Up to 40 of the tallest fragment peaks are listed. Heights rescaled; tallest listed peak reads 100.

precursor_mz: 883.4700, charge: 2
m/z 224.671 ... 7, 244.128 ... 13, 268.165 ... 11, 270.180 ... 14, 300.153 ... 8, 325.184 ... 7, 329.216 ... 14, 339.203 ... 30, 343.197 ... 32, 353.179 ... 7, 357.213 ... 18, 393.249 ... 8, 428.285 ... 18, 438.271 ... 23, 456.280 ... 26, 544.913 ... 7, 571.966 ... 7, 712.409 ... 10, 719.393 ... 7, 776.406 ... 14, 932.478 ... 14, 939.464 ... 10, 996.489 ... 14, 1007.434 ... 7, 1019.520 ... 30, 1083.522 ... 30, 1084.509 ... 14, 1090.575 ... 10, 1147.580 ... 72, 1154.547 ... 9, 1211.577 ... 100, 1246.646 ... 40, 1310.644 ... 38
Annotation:
  244.128 SVG internal
  268.165 b3-H2O+
  270.180 VGI internal
  325.184 b4-H2O+
  343.197 b4+
  357.213 SVGI internal
  428.285 a5+
  438.271 b5-H2O+
  456.280 b5+
  712.409 y7-CH4SO+
  719.393 y6+
  776.406 y7+
  939.464 y8+
  996.489 y9+
  1019.520 y10-CH4SO+
  1083.522 y10+
  1147.580 y12-CH4SO+
  1154.547 y11+
  1211.577 y12+
  1246.646 y13-CH4SO+
  1310.644 y13+
Match: VSVGIVGASGYGGM(ox)QLVR - 0.99
Formula: C76H128N22O24S; Explained intensity: 80%

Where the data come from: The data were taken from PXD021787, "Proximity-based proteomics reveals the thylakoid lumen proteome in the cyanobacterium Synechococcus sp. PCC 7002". The study's record names Synechococcus sp. and Picosynechococcus sp. PCC 7002. Sample details: strain: PCC 7002; material: cells; medium: A+ medium, 37 °C, continuous light; treatment: biotin-phenol 2.5 mM 30 min then H2O2 10 mM 1 min (APEX2 labelling); extract: streptavidin enrichment of biotinylated proteins, on-bead trypsin digest. For digestion, trypsin was used. Spectra from Q Exactive HF-X. Note that fragments of known charge are reported as if singly charged.